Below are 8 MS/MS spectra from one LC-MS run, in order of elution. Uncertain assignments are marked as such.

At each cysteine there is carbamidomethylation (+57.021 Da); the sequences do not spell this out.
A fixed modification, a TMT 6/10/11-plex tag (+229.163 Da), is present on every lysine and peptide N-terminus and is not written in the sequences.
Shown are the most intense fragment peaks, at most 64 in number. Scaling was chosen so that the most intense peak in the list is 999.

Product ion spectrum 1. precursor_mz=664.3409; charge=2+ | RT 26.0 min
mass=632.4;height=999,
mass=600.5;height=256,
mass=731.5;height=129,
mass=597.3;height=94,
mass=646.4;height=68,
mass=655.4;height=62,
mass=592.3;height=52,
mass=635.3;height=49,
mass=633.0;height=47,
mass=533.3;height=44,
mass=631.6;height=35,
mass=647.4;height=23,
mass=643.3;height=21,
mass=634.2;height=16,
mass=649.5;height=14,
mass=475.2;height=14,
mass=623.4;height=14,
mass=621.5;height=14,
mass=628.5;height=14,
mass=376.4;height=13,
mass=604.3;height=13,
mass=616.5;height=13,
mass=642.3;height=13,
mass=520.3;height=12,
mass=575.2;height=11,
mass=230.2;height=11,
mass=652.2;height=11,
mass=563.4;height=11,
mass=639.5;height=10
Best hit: SLSVDTSM[Oxidation]SR
Certainty: very weak
Peak identities: 597.3: y(5) | 655.4: precursor-H2O^2 | 731.5: b(5)

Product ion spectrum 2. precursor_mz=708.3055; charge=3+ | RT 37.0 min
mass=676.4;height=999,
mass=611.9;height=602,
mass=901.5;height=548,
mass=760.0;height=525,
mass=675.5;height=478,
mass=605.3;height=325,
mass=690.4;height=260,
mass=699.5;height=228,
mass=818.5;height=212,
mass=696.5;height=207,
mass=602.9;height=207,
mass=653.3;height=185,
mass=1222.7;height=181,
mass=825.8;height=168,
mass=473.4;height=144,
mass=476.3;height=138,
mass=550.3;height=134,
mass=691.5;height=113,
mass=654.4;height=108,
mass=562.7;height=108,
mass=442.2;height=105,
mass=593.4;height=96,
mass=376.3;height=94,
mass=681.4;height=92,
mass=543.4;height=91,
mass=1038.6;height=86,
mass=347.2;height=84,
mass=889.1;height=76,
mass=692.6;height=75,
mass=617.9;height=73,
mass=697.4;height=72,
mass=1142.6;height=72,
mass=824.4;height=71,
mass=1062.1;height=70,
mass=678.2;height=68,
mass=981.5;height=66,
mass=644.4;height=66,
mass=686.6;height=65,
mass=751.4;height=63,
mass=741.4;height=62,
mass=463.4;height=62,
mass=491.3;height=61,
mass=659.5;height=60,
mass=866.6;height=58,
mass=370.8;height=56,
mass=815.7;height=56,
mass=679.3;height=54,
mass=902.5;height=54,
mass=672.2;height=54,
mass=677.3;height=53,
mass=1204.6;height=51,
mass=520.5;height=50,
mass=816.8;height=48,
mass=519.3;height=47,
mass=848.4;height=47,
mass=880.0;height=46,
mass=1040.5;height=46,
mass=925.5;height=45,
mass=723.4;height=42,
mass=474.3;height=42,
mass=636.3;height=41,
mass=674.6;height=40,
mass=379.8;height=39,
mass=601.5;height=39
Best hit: YTCSCPSGYNVEEN[Deamidated]GR
Certainty: strong
Modified residues: deamidation on N14; Formula: C84[13C]4H132N23[15N]O33S2; Mass error: +0.6 ppm; Backbone bonds with an ion: 8 of 15; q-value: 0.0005
Peak identities: 347.2: y(3) | 476.3: y(4) | 491.3: y(8)^2 | 543.4: b(7)^2 | 602.9: y(11)-H2O^2 | 605.3: y(5) | 611.9: y(11)^2 | 636.3: b(3)-H2O | 644.4: b(9)-H2O^2 | 653.3: b(9)^2 | 723.4: b(4)-H2O | 741.4: b(4) | 760.0: b(11)^2 | 818.5: y(7) | 824.4: b(12)^2 | 880.0: b(13)-H2O^2 | 889.1: b(13)^2 | 901.5: b(5) | 902.5: b(5) M+1 | 981.5: y(8) | 1038.6: y(9) | 1142.6: b(8) | 1204.6: y(11)-H2O | 1222.7: y(11)

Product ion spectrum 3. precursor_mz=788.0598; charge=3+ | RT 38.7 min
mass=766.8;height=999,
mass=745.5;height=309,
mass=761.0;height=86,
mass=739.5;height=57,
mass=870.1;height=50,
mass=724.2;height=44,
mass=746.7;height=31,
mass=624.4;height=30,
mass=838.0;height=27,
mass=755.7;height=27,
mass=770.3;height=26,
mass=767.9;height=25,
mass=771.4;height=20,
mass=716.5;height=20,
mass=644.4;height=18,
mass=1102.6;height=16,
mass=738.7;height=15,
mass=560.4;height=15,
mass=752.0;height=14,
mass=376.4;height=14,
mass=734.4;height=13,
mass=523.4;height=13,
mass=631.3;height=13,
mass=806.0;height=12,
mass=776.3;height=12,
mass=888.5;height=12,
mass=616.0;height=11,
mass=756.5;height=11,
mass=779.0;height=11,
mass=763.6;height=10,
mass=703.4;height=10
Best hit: GRPMVISSGM[Oxidation]QSMDTM[Dioxidation]K
Certainty: very weak
Could also be: GRPM[Oxidation]VISSGMQSMDTM[Dioxidation]K (very weak)
Peak identities for the first candidate: 770.3: b(5)

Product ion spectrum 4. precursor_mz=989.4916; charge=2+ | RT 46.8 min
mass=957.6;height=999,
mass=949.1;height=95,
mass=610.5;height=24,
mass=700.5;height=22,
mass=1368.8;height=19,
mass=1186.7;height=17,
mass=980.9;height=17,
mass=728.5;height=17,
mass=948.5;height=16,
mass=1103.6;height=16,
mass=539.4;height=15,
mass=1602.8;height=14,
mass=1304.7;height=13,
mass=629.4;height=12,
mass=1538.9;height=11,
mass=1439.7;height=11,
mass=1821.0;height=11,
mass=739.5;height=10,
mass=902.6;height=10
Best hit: GNNNVM[Oxidation]SNYEAYK
Certainty: strong
Modified residues: oxidation on M6; Formula: C79[13C]8H134N20[15N]2O28S; Mass error: +0.9 ppm; Backbone bonds with an ion: 7 of 12; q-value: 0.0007
Peak identities: 539.4: y(2) | 610.5: y(3) | 629.4: b(4) | 700.5: a(5) | 728.5: b(5) | 739.5: y(4) | 902.6: y(5) | 1439.7: b(11) | 1602.8: b(12)

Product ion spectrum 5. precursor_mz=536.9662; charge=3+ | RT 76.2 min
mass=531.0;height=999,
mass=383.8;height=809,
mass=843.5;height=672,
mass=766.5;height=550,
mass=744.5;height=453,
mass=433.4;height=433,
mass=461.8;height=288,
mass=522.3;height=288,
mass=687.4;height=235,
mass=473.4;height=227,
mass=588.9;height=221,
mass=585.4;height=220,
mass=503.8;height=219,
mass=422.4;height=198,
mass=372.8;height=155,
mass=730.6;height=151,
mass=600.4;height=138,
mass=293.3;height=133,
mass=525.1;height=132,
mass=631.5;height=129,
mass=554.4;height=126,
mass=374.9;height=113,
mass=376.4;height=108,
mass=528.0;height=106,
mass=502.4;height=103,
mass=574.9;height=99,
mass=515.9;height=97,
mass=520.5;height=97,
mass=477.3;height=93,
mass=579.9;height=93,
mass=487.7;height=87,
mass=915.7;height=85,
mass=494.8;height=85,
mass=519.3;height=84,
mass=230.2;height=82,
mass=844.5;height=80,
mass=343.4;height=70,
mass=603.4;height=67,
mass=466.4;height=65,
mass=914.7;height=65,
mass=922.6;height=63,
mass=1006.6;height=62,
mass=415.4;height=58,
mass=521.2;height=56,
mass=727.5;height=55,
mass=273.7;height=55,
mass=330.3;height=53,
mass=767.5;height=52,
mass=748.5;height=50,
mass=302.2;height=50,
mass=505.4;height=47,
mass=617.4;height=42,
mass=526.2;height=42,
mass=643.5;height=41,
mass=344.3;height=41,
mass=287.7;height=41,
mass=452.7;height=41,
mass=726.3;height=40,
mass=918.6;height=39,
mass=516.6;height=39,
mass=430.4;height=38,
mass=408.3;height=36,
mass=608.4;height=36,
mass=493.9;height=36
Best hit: CSPIGVYTS[Dehydrated]GK
Certainty: weak
Could also be: CSPIGVYT[Dehydrated]SGK (very weak)
Peak identities for the first candidate: 302.2: y(4)^2 | 372.8: b(5)^2 | 374.9: y(5)-H2O^2 | 376.4: y(1) | 383.8: y(5)^2 | 415.4: y(2)-H2O | 422.4: b(6)^2 | 433.4: y(2) | 461.8: y(7)^2 | 477.3: b(2) | 494.8: b(7)-H2O^2 | 502.4: y(3) | 503.8: b(7)^2 | 531.0: precursor-H2O^3 | 554.4: b(8)^2 | 579.9: b(9)-H2O^2 | 585.4: y(4)-H2O | 588.9: b(9)^2 | 603.4: y(4) | 608.4: b(10)-H2O^2 | 617.4: b(10)^2 | 687.4: b(4) | 744.5: b(5) | 766.5: y(5) | 767.5: y(5) M+1 | 843.5: b(6) | 844.5: b(6) M+1 | 922.6: y(7) | 1006.6: b(7)

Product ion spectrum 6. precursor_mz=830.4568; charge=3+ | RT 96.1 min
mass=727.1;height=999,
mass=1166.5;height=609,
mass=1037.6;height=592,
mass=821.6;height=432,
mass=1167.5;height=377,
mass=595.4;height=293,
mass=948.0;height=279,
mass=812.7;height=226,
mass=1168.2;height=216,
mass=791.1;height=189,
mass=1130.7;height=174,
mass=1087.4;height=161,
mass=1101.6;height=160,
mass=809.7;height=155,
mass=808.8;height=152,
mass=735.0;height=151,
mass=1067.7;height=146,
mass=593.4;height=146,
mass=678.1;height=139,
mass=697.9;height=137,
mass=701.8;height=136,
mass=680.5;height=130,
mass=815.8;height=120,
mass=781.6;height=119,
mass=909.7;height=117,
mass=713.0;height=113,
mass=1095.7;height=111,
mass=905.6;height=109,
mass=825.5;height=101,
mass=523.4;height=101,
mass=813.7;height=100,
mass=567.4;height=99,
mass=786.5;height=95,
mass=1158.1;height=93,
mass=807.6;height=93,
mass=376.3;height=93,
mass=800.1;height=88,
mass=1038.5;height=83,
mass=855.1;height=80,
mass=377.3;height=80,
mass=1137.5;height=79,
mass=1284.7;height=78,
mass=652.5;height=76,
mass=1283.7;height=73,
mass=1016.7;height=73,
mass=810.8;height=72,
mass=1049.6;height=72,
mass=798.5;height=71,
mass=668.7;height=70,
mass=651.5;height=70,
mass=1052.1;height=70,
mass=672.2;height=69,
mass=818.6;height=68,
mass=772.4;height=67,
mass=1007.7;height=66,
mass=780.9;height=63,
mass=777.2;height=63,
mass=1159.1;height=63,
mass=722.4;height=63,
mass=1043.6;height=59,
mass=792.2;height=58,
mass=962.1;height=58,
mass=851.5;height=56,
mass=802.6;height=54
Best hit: SSYLTGAWKPDTEHAVIR
Certainty: very strong
Modified residues: only the fixed ones; Formula: C107[13C]8H179N27[15N]2O32; Mass error: +0.2 ppm; Backbone bonds with an ion: 13 of 17; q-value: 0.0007; Peptide ends: one end was not made by the enzyme
Peak identities: 376.3: a(2) | 567.4: b(3) | 595.4: y(5) | 652.5: a(4) | 678.1: b(14)^3 | 680.5: b(4) | 697.9: y(10)^2 | 727.1: b(9)^2 | 735.0: b(16)^3 | 781.6: b(5) | 791.1: y(11)^2 | 807.6: y(7)-H2O | 825.5: y(7) | 855.1: y(13)^2 | 905.6: y(14)^2 | 909.7: b(7) | 948.0: b(13)^2 | 962.1: y(15)^2 | 1007.7: b(14)-H2O^2 | 1016.7: b(14)^2 | 1037.6: y(9) | 1038.5: y(9) M+1 | 1052.1: b(15)^2 | 1067.7: a(8) | 1087.4: y(17)^2 | 1095.7: b(8) | 1101.6: b(16)^2 | 1158.1: b(17)^2

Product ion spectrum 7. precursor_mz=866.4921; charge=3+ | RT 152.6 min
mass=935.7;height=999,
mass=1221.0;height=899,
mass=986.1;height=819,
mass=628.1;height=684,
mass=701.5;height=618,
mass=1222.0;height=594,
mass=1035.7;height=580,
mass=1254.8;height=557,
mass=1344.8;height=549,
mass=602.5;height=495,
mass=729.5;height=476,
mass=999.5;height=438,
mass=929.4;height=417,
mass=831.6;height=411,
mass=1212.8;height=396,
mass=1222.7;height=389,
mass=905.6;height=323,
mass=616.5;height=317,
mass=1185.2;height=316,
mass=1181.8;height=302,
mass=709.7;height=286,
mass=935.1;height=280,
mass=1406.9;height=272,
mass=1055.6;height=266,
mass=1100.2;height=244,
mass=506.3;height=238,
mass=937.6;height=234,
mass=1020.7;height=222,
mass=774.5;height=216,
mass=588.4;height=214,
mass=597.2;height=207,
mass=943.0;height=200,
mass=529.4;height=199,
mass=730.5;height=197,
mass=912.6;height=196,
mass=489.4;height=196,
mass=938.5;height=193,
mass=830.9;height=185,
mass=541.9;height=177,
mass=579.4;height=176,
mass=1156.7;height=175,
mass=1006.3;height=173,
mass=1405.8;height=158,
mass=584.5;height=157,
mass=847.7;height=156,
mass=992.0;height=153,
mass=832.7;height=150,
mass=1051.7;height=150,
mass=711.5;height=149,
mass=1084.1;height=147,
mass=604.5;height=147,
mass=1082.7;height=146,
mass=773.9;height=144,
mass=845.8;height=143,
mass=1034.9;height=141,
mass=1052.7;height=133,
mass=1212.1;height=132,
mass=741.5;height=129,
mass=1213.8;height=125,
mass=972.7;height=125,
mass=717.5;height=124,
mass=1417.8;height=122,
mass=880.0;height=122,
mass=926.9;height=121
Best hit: GLESLPPLRPQQN[Deamidated]PVLPVAGER
Certainty: very weak
Could also be: GLESLPPLRPQQ[Deamidated]NPVLPVAGER (very weak); GLESLPPLRPQ[Deamidated]QNPVLPVAGER (very weak)
Peak identities for the first candidate: 529.4: b(3) | 597.2: b(9)^2 | 616.5: b(4) | 709.7: b(11)^2 | 711.5: b(5)-H2O | 729.5: b(5) | 730.5: b(5) M+1 | 741.5: y(7) | 773.9: b(12)^2 | 905.6: b(7)-H2O | 929.4: b(15)^2 | 935.1: y(17)^2 | 937.6: y(9) | 992.0: y(18)^2 | 1084.1: b(18)^2 | 1212.1: b(21)^2 | 1405.8: y(13) | 1417.8: b(11)

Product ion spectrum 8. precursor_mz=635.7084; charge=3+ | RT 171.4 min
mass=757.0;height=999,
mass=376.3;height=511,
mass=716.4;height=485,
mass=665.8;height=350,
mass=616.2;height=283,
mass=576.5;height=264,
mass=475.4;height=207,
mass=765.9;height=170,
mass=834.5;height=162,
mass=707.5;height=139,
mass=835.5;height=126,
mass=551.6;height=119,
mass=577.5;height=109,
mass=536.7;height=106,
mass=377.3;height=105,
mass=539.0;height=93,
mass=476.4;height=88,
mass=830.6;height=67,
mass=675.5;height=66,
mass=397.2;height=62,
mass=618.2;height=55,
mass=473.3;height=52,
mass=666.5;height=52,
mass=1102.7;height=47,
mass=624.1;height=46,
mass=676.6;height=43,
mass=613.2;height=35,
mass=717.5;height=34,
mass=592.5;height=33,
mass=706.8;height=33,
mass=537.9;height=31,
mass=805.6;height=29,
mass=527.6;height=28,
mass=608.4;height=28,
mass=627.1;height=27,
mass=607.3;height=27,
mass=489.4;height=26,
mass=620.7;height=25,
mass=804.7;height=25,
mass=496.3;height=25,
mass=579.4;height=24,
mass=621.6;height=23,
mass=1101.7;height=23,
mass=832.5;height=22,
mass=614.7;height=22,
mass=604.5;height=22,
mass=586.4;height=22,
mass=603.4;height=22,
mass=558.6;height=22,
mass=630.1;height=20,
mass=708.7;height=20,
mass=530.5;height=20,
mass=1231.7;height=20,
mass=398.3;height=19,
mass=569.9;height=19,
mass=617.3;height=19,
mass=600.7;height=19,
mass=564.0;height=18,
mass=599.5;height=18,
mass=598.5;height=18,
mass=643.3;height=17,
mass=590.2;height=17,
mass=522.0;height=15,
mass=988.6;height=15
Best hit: LQ[Deamidated]QSFPGIEVTVK
Certainty: moderate
Could also be: LQQ[Deamidated]SFPGIEVTVK (very weak)
Peak identities for the first candidate: 376.3: y(1) | 377.3: y(1) M+1 | 475.4: y(2) | 476.4: y(2) M+1 | 536.7: y(8)^2 | 551.6: b(8)^2 | 576.5: y(3) | 577.5: y(3) M+1 | 616.2: b(9)^2 | 665.8: b(10)^2 | 675.5: y(4) | 804.7: y(5) | 834.5: b(5) | 988.6: b(7) | 1101.7: b(8)

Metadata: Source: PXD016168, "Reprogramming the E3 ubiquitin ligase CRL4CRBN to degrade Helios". The sample is from Homo sapiens. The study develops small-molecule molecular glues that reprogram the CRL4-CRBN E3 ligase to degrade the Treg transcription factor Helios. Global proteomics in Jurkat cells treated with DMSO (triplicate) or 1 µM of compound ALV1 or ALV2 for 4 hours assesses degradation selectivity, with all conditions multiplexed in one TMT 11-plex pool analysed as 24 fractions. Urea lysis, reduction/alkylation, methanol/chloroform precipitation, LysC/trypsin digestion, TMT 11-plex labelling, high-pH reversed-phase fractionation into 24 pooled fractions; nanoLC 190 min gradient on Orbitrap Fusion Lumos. Conditions of this sample: run type: fraction series; strain: Jurkat; material: cells; health: T-cell acute lymphoblastic leukemia cell line; time: 4 hours; tmt channels: vehicle (DMSO) x3, ALV1 1 µM, ALV2 1 µM; fraction: 18. Protease used: trypsin. Instrument: Orbitrap Fusion Lumos; fragmentation: CID. Low-resolution MS/MS; allow 0.5 m/z on fragment masses.